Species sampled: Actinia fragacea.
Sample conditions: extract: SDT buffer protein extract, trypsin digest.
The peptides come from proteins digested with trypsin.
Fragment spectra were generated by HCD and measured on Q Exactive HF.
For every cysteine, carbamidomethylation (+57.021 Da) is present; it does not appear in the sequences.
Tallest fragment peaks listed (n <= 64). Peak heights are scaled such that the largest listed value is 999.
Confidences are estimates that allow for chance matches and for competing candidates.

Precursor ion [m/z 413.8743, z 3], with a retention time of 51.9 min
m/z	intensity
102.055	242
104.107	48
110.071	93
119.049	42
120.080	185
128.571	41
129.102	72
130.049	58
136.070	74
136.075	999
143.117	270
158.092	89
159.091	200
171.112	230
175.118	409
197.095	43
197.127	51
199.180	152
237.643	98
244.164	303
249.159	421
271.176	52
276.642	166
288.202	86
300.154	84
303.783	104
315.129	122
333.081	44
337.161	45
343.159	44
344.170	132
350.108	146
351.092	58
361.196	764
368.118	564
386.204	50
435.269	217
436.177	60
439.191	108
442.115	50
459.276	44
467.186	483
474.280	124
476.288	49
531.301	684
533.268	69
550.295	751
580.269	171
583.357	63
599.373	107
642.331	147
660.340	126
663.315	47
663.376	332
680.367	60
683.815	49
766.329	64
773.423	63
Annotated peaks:
ion	m/z
E immonium	102.055
H immonium	110.071
int. GL-CO	143.117
y1-NH3	158.092
W immonium	159.091
int. GL	171.112
y1	175.118
y3++	237.643
int. LEG	300.154
y2-NH3	344.170
b3-H2O	350.108
y2	361.196
b3	368.118
a4	439.191
b4	467.186
y3	474.280
y4	531.301
b5	580.269
y5-H2O	642.331
y5	660.340
b7	766.329
y6	773.423
Ranked matches:
#1 DDHVLEGLWR	0.99
Mods: none
Precursor error: -2.7 ppm
Share of listed intensity explained: 51%
Bonds covered: 7 of 9
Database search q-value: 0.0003
Precursor neutral mass: 1238.601 Da
Residues whose order the peaks leave open: D1-H3